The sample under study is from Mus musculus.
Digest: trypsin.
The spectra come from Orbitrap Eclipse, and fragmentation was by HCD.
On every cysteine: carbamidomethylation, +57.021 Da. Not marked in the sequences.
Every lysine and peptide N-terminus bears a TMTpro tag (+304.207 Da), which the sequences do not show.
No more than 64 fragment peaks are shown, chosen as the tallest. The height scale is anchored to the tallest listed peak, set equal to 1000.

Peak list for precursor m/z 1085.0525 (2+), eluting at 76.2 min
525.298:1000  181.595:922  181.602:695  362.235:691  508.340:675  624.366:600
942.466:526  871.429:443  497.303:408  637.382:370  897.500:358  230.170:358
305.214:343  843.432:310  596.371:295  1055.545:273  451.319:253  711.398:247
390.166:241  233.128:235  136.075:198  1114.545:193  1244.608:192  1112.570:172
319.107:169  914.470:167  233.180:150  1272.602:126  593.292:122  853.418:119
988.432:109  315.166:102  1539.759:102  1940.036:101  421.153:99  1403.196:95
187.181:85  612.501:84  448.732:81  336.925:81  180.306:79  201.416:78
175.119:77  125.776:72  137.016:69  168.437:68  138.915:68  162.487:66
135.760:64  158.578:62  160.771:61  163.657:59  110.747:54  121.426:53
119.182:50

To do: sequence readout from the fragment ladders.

With a charge of 2+, the precursor at m/z 1085.0525 amounts to 2168.090 Da as a neutral molecule.

For the y series, read from the C-terminus and start from water plus a proton (19.018):
y1 451.319: +432.301 = K(+304.21)
y2 508.340: +57.021 = G
y3 637.382: +129.042 = E
y5 897.500: +260.118 = a mass that would fit L/I + M(+15.99), or P + Y
y7 1114.545: +217.045 = a mass that would fit C(+57.02) + G
Remaining mass between the last y ion and MH+: 1054.55 = a gap, not read here

Here is the b series, read from the N-terminus and starting from a proton (1.007):
b1 362.235: +361.228 = G with the terminal +304.21
b2 525.298: +163.063 = Y
b3 624.366: +99.068 = V
b4 711.398: +87.032 = S
b5 871.429: +160.031 = C(+57.02)
b6 942.466: +71.037 = A
b7 1055.545: +113.079 = L/I
b8 1112.570: +57.025 = G
b9 1272.602: +160.032 = C(+57.02)

That gives GYVSCALGC[260.118]EGK; these steps do not settle the rest. L is written for L/I.

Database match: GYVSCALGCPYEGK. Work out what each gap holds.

PY accounts for the 260.118 gap (calc. 260.116).
Total: 2168.089 Da calculated, 2168.090 Da from the precursor.

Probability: 0.99
Ions assigned:
451.319 → y(1)
508.340 → y(2)
637.382 → y(3)
897.500 → y(5)
1114.545 → y(7)
362.235 → b(1)
525.298 → b(2)
624.366 → b(3)
711.398 → b(4)
871.429 → b(5)
942.466 → b(6)
1055.545 → b(7)
1112.570 → b(8)
1272.602 → b(9)
853.418 → b(5)-H2O
497.303 → a(2)
596.371 → a(3)
843.432 → a(5)
914.470 → a(6)
1244.608 → a(9)
319.107 → int. SCA
390.166 → int. PYE
421.153 → int. CPY
136.075 → Y immonium
305.214 → whole tag